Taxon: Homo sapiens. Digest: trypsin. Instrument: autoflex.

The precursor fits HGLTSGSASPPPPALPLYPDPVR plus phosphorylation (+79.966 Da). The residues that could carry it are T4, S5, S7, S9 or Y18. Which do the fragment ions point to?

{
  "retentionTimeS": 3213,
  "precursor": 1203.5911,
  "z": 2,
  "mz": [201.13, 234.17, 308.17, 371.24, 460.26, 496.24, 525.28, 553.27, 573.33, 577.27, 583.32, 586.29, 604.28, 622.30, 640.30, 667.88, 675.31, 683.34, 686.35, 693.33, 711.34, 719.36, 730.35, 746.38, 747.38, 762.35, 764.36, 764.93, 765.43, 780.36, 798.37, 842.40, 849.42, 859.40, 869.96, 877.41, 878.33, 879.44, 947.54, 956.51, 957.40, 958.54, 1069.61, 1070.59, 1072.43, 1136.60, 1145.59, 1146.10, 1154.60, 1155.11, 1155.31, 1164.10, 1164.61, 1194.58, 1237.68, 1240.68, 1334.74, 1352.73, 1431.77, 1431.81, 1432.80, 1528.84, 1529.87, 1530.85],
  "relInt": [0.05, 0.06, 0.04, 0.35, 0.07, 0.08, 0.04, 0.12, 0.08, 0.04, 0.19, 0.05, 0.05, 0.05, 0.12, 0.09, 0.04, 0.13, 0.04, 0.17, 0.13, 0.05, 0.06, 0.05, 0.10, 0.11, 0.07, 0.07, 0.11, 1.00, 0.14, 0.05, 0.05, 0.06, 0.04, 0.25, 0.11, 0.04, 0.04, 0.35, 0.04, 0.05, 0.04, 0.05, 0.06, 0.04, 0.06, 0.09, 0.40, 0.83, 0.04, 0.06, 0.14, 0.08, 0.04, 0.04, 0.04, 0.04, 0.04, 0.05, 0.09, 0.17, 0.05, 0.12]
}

Position of the modification: S9. Written out: HGLTSGSAS[+79.9663]PPPPALPLYPDPVR. ion(s): b7 at 640.30 and b8 at 711.34 | fits: S9 | does not fit: S7. S9, not S5, is consistent with b6 at 553.27, b7 at 640.30 and b8 at 711.34. The site that agrees with b6 at 553.27, b7 at 640.30 and b8 at 711.34 is S9 and not T4.

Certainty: high
Fragment matches: b3 = 308.17, y3 = 371.24, b5 = 496.24, b6 = 553.27, int(PPPPAL) = 573.33, y5 = 583.32, int(PLYPD) = 586.29, b7-H2O = 622.30, b7 = 640.30, y12(2+) = 667.88, a8 = 683.34, b8-H2O = 693.33, b8 = 711.34, y6 = 746.38, y14(2+) = 764.93, y14(2+) iso1 = 765.43, b9-H3PO4 = 780.36, b10-H3PO4 = 877.41, b9 = 878.33, y8 = 956.51, b10-H2O = 957.40, y9 = 1069.61, b11 = 1072.43, precursor-H3PO4(2+) = 1154.60, precursor-H3PO4(2+) iso1 = 1155.11, precursor-H2O(2+) = 1194.58, y11 = 1237.68, y12 = 1334.74, y13 = 1431.81, y14 = 1528.84